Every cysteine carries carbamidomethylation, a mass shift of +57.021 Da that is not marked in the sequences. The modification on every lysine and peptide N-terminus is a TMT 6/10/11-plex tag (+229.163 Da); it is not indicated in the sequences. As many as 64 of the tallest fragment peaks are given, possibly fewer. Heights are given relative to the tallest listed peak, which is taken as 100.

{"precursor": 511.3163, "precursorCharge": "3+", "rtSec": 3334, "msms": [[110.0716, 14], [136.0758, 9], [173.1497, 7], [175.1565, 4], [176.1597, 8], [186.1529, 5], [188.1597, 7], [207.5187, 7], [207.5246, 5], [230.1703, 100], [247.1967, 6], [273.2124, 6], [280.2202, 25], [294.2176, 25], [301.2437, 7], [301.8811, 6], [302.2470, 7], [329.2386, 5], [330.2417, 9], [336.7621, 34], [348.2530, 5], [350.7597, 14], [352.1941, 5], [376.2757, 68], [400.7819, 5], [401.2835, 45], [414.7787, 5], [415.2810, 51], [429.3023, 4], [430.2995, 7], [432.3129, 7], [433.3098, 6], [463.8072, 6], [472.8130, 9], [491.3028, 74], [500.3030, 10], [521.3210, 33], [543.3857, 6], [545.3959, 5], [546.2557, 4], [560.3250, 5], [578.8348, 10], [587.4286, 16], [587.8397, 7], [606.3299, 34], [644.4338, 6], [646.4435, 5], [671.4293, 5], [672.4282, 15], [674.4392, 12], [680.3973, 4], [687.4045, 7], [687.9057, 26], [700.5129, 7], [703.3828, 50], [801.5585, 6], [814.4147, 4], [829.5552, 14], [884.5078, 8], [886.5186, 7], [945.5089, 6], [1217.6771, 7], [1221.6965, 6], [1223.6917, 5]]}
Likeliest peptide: KLEPN[Deamidated]DK (secure)
Theoretical neutral mass: 1530.9226 Da | Cleavages seen: 6 of 6 | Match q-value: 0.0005 | Protein match: Titin (Ttn, A2ASS6) | Location: 14023-14029 | Order not shown by the fragments: none
Marked peaks:
* 230.1703 = whole tag
* 294.2176 = b1^2
* 350.7597 = b2^2
* 352.1941 = y4^2
* 376.2757 = y1
* 415.2810 = b3^2
* 463.8072 = b4^2
* 491.3028 = y2
* 521.3210 = b5^2
* 578.8348 = b6^2
* 587.4286 = b1
* 606.3299 = y3
* 700.5129 = b2
* 703.3828 = y4
* 801.5585 = a3
* 814.4147 = y5-18
* 829.5552 = b3
* 945.5089 = y6

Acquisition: Taxonomy: Mus musculus. The digesting enzyme was trypsin. Instrument: Q Exactive HF, HCD.